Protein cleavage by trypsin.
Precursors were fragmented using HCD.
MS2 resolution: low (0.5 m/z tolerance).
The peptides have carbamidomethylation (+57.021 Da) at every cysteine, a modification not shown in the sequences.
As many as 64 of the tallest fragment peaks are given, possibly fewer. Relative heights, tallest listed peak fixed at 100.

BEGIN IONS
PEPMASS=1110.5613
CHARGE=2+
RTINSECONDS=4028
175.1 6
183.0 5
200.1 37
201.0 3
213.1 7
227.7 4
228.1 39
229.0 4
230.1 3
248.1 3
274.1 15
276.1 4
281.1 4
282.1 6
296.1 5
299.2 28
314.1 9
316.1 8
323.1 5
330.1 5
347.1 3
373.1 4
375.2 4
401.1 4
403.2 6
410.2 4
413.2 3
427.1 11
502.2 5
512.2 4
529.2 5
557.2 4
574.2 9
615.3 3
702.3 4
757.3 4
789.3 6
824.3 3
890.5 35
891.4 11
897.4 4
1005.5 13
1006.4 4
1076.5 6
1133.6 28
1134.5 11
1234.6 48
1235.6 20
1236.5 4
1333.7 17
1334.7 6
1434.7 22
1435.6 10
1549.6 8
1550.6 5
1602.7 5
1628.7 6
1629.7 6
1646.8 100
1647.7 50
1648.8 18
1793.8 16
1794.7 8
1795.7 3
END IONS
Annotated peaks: 175.1 = y1; 200.1 = a2; 228.1 = b2; 274.1 = y2; 281.1 = b3-H2O; 282.1 = b3-NH3; 299.2 = b3; 403.2 = y3; 410.2 = b4-NH3; 427.1 = b4; 502.2 = y4; 557.2 = b5-NH3; 574.2 = b5; 615.3 = y5; 702.3 = y6; 789.3 = y7; 890.5 = y8; 891.4 = y8 isotope; 897.4 = y17++; 1005.5 = y9; 1006.4 = y9 isotope; 1076.5 = y10; 1133.6 = y11; 1134.5 = y11 isotope; 1234.6 = y12; 1235.6 = y12 isotope; 1333.7 = y13; 1334.7 = y13 isotope; 1434.7 = y14; 1435.6 = y14 isotope; 1549.6 = y15; 1550.6 = y15 isotope; 1628.7 = y16-H2O; 1646.8 = y16; 1647.7 = y16 isotope; 1793.8 = y17; 1794.7 = y17 isotope
Best hit: NLAQFPDTVTGADTSSLVEVR [99%]
Elemental formula: C95H154N26O35 | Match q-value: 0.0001 | Precursor neutral mass: 2219.108 Da | Order not fixed by the main ion series: N1-L2